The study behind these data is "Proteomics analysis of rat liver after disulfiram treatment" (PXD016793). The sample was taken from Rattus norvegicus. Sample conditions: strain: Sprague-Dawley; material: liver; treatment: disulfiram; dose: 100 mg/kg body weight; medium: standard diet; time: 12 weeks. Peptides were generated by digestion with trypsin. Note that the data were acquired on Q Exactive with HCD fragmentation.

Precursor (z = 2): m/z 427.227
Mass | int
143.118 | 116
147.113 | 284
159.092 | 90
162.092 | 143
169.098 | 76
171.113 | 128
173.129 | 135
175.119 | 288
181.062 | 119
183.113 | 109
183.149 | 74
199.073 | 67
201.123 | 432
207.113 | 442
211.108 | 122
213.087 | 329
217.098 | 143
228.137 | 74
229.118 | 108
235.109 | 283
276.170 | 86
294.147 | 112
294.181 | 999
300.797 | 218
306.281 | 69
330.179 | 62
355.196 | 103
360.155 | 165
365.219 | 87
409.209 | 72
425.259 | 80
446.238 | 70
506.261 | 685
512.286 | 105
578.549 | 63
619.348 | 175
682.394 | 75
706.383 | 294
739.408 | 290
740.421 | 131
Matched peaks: 147.113 [y1], 173.129 [internal SL-28], 183.113 [internal SL-18], 201.123 [internal SL], 207.113 [a2], 213.087 [internal PD], 217.098 [b2-18], 235.109 [b2], 276.170 [y2-18], 294.181 [y2], 330.179 [b3-18], 360.155 [internal PDF], 409.209 [y3], 506.261 [y4], 619.348 [y5], 706.383 [y6]
Sequences that fit:
1) FSLPDFK - near certain
PTMs: none | Share of listed intensity explained: 63% | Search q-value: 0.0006 | From protein: Apolipoprotein B-100 (Apob, Q7TMA5) | Protein positions: 3278-3284 | Organism: Rattus norvegicus | Observed mass: 852.439 Da